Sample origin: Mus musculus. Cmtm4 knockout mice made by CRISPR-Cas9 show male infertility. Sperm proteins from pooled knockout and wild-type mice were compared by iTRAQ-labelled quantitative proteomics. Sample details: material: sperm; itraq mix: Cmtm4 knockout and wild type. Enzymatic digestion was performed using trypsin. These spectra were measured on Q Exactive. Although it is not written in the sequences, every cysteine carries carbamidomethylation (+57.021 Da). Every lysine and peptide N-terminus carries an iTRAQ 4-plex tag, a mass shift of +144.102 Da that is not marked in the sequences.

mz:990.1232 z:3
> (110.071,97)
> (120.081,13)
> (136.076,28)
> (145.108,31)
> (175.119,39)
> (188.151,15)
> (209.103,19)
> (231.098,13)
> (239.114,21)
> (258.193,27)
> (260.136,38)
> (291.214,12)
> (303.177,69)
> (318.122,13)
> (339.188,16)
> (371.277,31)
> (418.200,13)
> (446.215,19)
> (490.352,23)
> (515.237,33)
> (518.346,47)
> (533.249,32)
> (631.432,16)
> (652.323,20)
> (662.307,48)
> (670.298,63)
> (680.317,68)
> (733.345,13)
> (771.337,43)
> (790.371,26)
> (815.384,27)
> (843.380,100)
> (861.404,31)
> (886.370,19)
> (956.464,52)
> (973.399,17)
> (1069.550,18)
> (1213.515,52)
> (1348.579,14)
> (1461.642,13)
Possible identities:
1. DWSFYILAHTEFTPTETDTYACR | 99%
Modifications: only the fixed ones; Elemental formula: C132[13C]3H190N31[15N]O42S; Calculated monoisotopic mass: 2967.3507 Da; Precursor error: -1.0 ppm; Intensity explained: 68%; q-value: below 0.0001; Protein: Beta-2-microglobulin (B2m, P01887); Residues: 79-101; Residues the ladder does not order: A8-E11, F12-T13, P14-E16, T17-D18, T19-C22
Peak annotations: 843.380 b5 | 110.071 imm(H) | 680.317 b4 | 670.298 y5 | 1213.515 y10 | 956.464 b6 | 662.307 b4-18 | 175.119 y1 | 260.136 b1 | 515.237 b3-18 | 533.249 b3 | 145.108 tag ion | 136.076 imm(Y) | 815.384 a5 | 239.114 internal-HT | 652.323 a4 | 446.215 b2 | 209.103 internal-AH | 886.370 y7 | 1069.550 b7 | 1461.642 y12 | 120.081 imm(F) | 231.098 internal-TE | 318.122 y2-17